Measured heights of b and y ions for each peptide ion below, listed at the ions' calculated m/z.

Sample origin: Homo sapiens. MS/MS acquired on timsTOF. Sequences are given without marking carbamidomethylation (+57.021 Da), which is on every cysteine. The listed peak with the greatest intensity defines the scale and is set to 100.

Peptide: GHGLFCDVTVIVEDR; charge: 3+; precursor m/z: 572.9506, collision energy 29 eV
[252.109,73] (b3)
[518.257,83] (y4)
[631.341,88] (y5)
[672.292,71] (b6)
[730.409,58] (y6)
[787.319,60] (b7)
[830.412,100] (y14++)
[831.457,58] (y7)
[886.388,42] (b8)
[987.435,55] (b9)

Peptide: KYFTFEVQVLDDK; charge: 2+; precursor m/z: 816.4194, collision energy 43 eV
[262.140,41] (y2)
[490.251,100] (y4)
[540.282,55] (b4)
[589.319,38] (y5)
[687.350,44] (b5)
[717.378,41] (y6)
[816.393,53] (b6)
[816.446,32] (y7)
[945.489,24] (y8)
[1193.605,35] (y10)
[1340.673,17] (y11)

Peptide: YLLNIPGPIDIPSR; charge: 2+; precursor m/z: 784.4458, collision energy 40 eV
[277.155,57] (b2)
[359.204,100] (y3)
[390.239,32] (b3)
[472.288,26] (y4)
[504.282,40] (b4)
[587.315,25] (y5)
[617.366,65] (b5)
[714.419,64] (b6)
[797.452,14] (y7)
[854.473,22] (y8)
[951.526,97] (y9)
[1064.610,12] (y10)
[1178.653,27] (y11)
[1291.737,20] (y12)

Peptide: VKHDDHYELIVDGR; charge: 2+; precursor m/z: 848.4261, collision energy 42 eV
[480.257,100] (b4)
[595.283,69] (b5)
[672.404,41] (y6)
[801.446,84] (y7)
[1250.616,45] (b10)
[1331.623,14] (y11)

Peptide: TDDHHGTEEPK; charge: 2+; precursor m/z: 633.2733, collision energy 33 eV
[469.168,100] (b4)
[606.227,54] (b5)
[660.320,23] (y6)
[764.296,20] (b7)
[797.379,47] (y7)
[893.338,7] (b8)
[1022.381,27] (b9)
[1049.465,22] (y9)

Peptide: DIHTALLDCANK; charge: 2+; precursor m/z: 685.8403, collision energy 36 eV
[332.193,33] (y3)
[366.177,69] (b3)
[467.225,56] (b4)
[492.223,34] (y4)
[538.262,56] (b5)
[607.250,28] (y5)
[651.346,42] (b6)
[720.334,64] (y6)
[764.430,56] (b7)
[833.419,64] (y7)
[879.457,69] (b8)
[904.456,20] (y8)
[1005.503,100] (y9)
[1142.562,21] (y10)

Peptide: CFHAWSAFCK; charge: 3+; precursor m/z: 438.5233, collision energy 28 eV
[307.143,52] (y2)
[308.106,51] (b2)
[445.165,100] (b3)
[454.212,33] (y3)
[516.202,28] (b4)
[525.249,55] (y4)
[612.281,37] (y5)
[702.282,16] (b5)
[789.314,37] (b6)
[860.351,18] (b7)

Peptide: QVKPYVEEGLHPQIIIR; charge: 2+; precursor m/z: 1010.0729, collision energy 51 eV
[356.229,63] (b3)
[401.287,55] (y3)
[514.371,35] (y4)
[616.345,88] (b5)
[715.414,43] (b6)
[739.482,100] (y6)
[844.456,58] (b7)
[876.541,52] (y7)
[973.499,46] (b8)
[989.625,22] (y8)
[1030.520,9] (b9)
[1046.647,44] (y9)
[1143.604,49] (b10)
[1175.690,8] (y10)
[1280.663,18] (b11)
[1304.732,9] (y11)
[1403.801,10] (y12)
[1566.864,22] (y13)
[1663.917,40] (y14)

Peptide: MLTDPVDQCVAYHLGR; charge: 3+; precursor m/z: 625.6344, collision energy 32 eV
[245.132,54] (b2)
[345.224,96] (y3)
[346.180,46] (b3)
[461.206,33] (b4)
[482.283,95] (y4)
[488.245,40] (y8++)
[609.788,89] (y10++)
[645.347,89] (y5)
[657.328,40] (b6)
[707.848,65] (y12++)
[716.384,100] (y6)
[765.362,65] (y13++)
[815.452,47] (y7)
[815.886,65] (y14++)
[872.428,17] (y15++)
[900.413,46] (b8)
[975.483,22] (y8)
[1060.444,13] (b9)
[1103.542,41] (y9)
[1218.568,39] (y10)
[1317.637,33] (y11)